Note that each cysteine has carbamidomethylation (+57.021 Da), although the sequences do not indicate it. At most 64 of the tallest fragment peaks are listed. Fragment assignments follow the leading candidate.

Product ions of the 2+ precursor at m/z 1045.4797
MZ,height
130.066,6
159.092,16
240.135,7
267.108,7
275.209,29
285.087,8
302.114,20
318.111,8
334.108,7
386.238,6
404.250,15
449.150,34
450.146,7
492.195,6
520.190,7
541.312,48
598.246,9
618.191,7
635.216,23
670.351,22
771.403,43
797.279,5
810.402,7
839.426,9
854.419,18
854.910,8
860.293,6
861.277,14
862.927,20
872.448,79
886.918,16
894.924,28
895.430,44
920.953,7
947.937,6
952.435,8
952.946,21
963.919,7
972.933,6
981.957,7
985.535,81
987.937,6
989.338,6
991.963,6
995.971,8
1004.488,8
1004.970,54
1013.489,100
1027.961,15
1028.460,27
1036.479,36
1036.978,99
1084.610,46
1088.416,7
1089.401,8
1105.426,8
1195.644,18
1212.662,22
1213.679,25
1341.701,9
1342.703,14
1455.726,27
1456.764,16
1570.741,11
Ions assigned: 1036.978 -> precursor-17^2; 985.535 -> y(8); 872.448 -> y(7); 541.312 -> y(4); 1084.610 -> y(9); 895.430 -> y(15)^2 M+1; 771.403 -> y(6); 1036.479 -> precursor-18^2; 449.150 -> b(3); 275.209 -> y(2); 894.924 -> y(15)^2; 1455.726 -> y(12); 635.216 -> b(5); 670.351 -> y(5); 1212.662 -> y(10); 862.927 -> y(15)-64^2; 302.114 -> b(2); 1195.644 -> y(10)-17; 159.092 -> immonium W; 404.250 -> y(3); 861.277 -> b(7)-17; 1570.741 -> y(13); 1341.701 -> y(11); 1105.426 -> b(9); 952.435 -> y(16)^2; 1088.416 -> b(9)-17; 334.108 -> int. DM(+15.99)A; 963.919 -> b(16)-17^2; 520.190 -> b(4); 267.108 -> int. EH; 492.195 -> a(4); 386.238 -> y(3)-18; 989.338 -> b(8)-17; 860.293 -> b(7)-18
Candidates:
* WDM(+15.99)ADNEQVLTTEHEKK (99%)
Formula: C88H136N24O33S; Calculated monoisotopic mass: 2088.9422 Da; Precursor error: +1.2 ppm; Cleavages seen: 15 of 16; Organism: Homo sapiens; Order taken from the database: none

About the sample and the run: Species of origin: Homo sapiens. enzyme=trypsin. Spectra were acquired by HCD fragmentation.